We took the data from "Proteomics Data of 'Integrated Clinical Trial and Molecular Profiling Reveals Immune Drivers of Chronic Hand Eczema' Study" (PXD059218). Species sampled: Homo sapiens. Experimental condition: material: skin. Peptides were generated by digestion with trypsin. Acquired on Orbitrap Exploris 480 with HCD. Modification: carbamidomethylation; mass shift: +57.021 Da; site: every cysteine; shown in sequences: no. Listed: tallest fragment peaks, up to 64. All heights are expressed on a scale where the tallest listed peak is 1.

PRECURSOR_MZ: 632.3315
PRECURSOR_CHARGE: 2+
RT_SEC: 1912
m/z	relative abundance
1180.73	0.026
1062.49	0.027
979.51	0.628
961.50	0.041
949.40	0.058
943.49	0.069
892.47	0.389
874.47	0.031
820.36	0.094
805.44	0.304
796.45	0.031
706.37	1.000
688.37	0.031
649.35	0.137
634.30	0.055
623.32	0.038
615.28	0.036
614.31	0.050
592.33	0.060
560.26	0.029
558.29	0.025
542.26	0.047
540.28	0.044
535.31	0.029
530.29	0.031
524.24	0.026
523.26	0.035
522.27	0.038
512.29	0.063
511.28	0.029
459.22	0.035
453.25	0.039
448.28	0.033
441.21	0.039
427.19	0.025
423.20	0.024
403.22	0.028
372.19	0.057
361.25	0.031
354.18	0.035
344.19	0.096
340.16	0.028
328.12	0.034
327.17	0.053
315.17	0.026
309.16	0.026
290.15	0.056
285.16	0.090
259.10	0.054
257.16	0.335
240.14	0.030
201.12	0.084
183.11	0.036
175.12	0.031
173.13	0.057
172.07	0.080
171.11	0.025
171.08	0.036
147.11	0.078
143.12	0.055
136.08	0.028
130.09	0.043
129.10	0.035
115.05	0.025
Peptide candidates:
1. GGGLSSVGGGSSTIK [0.99]
Molecular formula: C51H90N16O21
Error: +1.4 ppm
Cleavages seen: 12 of 14
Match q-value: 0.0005
Precursor neutral mass: 1262.648 Da
Termini: one end was not made by the enzyme
Stretches of unproven order: T13-I14
What each peak is:
* 706.37 = y(8)
* 979.51 = y(11)
* 892.47 = y(10)
* 257.16 = a(4)
* 805.44 = y(9)
* 649.35 = y(7)
* 344.19 = a(5)
* 285.16 = b(4)
* 201.12 = int LS
* 172.07 = b(3)
* 147.11 = y(1)
* 592.33 = y(6)
* 173.13 = int LS-CO
* 372.19 = b(5)
* 143.12 = int GL-CO
* 259.10 = int GGGS
* 540.28 = b(7)-H2O
* 130.09 = y(1)-NH3
* 961.50 = y(11)-H2O
* 441.21 = b(6)-H2O
* 623.32 = p-H2O 2+
* 183.11 = int LS-H2O
* 129.10 = y(1)-H2O
* 459.22 = b(6)
* 354.18 = b(5)-H2O
* 448.28 = y(4)
* 530.29 = a(7)
* 688.37 = y(8)-H2O
* 361.25 = y(3)
* 874.47 = y(10)-H2O
* 535.31 = y(5)
* 403.22 = y(9) 2+
* 315.17 = int GGLS
* 558.29 = b(7)
* 171.11 = int GL
* 115.05 = b(2)